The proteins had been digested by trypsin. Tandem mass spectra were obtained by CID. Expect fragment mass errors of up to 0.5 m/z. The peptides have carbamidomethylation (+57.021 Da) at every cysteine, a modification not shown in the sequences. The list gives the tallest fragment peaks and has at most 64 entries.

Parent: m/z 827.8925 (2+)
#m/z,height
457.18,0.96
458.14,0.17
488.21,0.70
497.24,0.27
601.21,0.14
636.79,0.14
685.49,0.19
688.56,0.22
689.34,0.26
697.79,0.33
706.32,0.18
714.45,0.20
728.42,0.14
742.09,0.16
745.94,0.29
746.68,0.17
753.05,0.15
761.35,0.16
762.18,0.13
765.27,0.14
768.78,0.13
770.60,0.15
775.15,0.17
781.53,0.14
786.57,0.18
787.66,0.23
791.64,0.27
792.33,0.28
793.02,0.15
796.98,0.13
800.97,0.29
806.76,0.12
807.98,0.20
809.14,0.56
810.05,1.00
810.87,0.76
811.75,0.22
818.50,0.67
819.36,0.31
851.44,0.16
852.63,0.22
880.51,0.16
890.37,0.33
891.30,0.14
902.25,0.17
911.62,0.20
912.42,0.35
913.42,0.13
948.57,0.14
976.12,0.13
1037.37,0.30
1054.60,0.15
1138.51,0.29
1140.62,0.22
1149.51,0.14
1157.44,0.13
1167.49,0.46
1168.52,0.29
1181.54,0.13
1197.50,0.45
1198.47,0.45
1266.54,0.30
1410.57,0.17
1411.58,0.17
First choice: IFQQTFECLPDEK
Conf.: near certain, 99%
Other possibilities: nothing close
Modified residues: only the fixed ones
Theoretical neutral mass: 1653.7709 Da
Explained intensity: 26%
Bonds covered: 6 of 12
Precursor neutral mass: 1653.770 Da
Residues whose order the peaks leave open: I1-F2, T5-F6, C8-L9, P10-K13
Labelled peaks:
488.21: y4
761.35: y6
890.37: y7
1138.51: y9
1266.54: y10
697.79: y11^2
765.27: b6
1167.49: b9
1149.51: b9-H2O
601.21: y5 or b5-NH3
1037.37: y8 or b8-NH3
818.50: precursor-H2O^2
891.30: y7 isotope
1168.52: b9 isotope